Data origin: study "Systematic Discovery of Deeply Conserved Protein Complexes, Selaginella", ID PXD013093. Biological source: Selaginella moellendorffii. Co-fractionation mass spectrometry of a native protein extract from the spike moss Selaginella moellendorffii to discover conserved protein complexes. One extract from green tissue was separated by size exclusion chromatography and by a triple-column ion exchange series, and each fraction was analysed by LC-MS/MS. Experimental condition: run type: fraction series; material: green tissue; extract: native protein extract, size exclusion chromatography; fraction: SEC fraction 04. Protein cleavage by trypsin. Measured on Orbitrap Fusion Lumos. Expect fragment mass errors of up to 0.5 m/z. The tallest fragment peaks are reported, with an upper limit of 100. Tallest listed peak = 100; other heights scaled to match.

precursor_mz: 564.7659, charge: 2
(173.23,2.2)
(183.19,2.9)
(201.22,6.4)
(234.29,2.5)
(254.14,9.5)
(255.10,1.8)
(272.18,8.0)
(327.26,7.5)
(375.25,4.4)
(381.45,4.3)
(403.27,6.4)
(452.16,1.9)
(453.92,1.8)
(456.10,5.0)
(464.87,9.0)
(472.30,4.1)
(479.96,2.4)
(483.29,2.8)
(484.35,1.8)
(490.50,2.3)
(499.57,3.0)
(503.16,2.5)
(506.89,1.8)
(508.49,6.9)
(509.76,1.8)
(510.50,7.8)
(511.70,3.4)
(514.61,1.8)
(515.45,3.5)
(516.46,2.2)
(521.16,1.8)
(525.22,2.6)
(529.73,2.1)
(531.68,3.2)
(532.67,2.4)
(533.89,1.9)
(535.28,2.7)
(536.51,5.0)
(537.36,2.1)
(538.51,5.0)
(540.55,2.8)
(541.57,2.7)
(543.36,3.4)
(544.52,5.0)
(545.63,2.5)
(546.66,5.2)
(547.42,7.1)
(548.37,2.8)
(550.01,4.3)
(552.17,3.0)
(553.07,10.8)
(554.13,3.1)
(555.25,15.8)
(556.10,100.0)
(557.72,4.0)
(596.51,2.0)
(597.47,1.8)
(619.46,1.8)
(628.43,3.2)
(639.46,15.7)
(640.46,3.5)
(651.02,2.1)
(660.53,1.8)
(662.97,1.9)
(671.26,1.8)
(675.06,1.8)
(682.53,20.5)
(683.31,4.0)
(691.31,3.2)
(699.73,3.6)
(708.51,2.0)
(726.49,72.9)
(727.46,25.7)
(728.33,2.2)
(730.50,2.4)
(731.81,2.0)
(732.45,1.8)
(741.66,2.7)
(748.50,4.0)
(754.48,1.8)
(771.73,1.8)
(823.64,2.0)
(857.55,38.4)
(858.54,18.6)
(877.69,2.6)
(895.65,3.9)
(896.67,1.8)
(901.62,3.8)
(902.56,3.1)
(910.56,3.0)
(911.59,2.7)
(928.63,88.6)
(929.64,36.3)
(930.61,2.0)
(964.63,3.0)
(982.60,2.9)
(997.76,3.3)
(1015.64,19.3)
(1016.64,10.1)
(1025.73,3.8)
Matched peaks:
556.10  precursor-H2O(2+)
928.63  y8
726.49  y6
857.55  y7
929.64  y8 isotope
727.46  y6 isotope
1015.64  y9
858.54  y7 isotope
639.46  y5
1016.64  y9 isotope
254.14  b3-H2O
464.87  y8(2+)
272.18  b3
510.50  y4
201.22  b2
403.27  b4
381.45  y3
472.30  b5-H2O
748.50  b7
895.65  b8
640.46  y5 isotope
910.56  y8-H2O
964.63  b9-H2O
183.19  b2-H2O
982.60  b9
234.29  y2
730.50  b7-H2O
490.50  b5
173.23  a2
708.51  y6-H2O
896.67  b8 isotope
Top hit: LSAMSEEFSK, probability 99%
Mass error: +0.3 ppm
Backbone bonds with an ion: 9 of 9
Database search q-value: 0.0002
Order not fixed by the main ion series: none